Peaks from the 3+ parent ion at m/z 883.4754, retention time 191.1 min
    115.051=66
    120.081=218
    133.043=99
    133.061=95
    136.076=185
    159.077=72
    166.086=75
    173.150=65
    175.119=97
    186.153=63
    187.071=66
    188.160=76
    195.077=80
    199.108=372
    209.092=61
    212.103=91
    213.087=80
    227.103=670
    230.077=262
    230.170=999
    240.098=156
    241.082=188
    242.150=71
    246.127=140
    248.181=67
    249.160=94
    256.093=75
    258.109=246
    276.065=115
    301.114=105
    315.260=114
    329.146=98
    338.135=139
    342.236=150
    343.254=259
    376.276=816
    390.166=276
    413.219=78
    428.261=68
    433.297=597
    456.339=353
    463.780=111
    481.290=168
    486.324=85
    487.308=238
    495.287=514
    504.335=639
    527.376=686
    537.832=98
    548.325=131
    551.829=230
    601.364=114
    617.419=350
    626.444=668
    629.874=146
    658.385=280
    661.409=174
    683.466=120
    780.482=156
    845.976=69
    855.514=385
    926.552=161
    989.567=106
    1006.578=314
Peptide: [TMT6plex]-LLAVGGDAADC[Carbamidomethyl]IQEPEYIQK[TMT6plex] (very high, 99%)
PTMs: a TMT 6/10/11-plex tag on the N-terminus, carbamidomethylation on C11 and a TMT 6/10/11-plex tag on K20 | Chemical formula: C111[13C]8H192N26[15N]2O37S | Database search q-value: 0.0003
Interpreted peaks:
m/z 115.051: GG internal
m/z 133.043: C(cam) immonium
m/z 136.076: Y immonium
m/z 159.077: DA-CO internal
m/z 187.071: DA internal
m/z 199.108: EP-CO internal
m/z 209.092: EP-H2O internal
m/z 227.103: EP internal
m/z 230.077: GGD internal
m/z 230.170: intact tag
m/z 240.098: QE-H2O internal
m/z 242.150: IQ internal
m/z 258.109: QE internal
m/z 276.065: DC[Carbamidomethyl] internal
m/z 301.114: GGDA internal
m/z 315.260: a1
m/z 329.146: VGGD internal
m/z 343.254: b1
m/z 376.276: y1
m/z 390.166: PEY internal
m/z 456.339: b2
m/z 486.324: y2-H2O
m/z 487.308: y2-NH3
m/z 504.335: y2
m/z 527.376: b3
m/z 617.419: y3
m/z 626.444: b4
m/z 683.466: b5
m/z 780.482: y4
m/z 855.514: b7
m/z 926.552: b8
m/z 1006.578: y6

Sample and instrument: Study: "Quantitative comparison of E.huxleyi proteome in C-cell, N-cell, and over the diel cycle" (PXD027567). The sample under study is from Emiliania huxleyi. Digestion of the proteins employed trypsin. The measurements used Q Exactive HF as the mass spectrometer and HCD for fragmentation.